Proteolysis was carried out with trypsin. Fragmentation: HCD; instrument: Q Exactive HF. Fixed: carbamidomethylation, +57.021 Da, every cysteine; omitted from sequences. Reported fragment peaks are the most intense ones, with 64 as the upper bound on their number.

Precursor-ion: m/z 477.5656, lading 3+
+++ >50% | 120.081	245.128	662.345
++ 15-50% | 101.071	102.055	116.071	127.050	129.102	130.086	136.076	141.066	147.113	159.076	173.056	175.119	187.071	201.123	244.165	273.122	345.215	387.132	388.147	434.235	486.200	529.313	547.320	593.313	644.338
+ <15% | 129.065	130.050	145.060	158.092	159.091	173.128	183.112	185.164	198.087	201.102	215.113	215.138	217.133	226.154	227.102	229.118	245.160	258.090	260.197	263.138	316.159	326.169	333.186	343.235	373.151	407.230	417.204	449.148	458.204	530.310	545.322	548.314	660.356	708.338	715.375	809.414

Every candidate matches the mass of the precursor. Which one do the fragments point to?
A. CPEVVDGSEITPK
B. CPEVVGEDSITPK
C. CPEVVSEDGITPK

(B)

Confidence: 99%
Identified fragments: 147.113 is y1, 244.165 is y2, 345.215 is y3, 545.322 is y5, 660.356 is y6, 258.090 is b2, 387.132 is b3, 486.200 is b4, 129.102 is y1-H2O, 130.086 is y1-NH3, 226.154 is y2-H2O, 458.204 is a4, 102.055 is imm. E